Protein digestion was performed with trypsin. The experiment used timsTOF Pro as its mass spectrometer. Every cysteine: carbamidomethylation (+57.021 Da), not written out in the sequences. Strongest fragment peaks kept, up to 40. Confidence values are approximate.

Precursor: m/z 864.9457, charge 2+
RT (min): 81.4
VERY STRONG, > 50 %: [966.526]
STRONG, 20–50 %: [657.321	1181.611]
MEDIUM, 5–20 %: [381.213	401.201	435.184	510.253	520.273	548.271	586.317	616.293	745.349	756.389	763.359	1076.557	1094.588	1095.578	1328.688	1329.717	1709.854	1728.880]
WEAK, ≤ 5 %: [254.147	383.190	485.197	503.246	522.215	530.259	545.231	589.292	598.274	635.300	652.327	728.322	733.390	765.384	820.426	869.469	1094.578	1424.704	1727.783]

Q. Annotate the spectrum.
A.
- y3+ +FSK, 381.213
- y4+ +E, 510.253
- y5+ +F, 657.321
- y6+ +V, 756.389
- y7+ +I, 869.469
- y8+ +P, 966.526
- y9+ +Q, 1094.588
- y10+ +S, 1181.611
- y11+ +F, 1328.688
- b4+, 401.201
- b5+ +F, 548.271
- b6+ +S, 635.300
- b7+ +Q, 763.359
- b3-H2O+, 254.147
- b4-H2O+, 383.190
- b5-H2O+, 530.259
- b7-H2O+, 745.349
- a5+, 520.273
- precursor+, 1728.880
- SAEF internal, 435.184
- PIVFE internal, 586.317
- PIVFEF internal, 733.390

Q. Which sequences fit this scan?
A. LSAEFSQPIVFEFSK - 99%

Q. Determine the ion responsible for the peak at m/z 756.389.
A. The peak at m/z 756.389 is assigned to y6+, which represents the last 6 residues (VFEFSK), charge 1+.

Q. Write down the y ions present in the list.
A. y3, y4, y5, y6, y7, y8, y9, y10 and y11.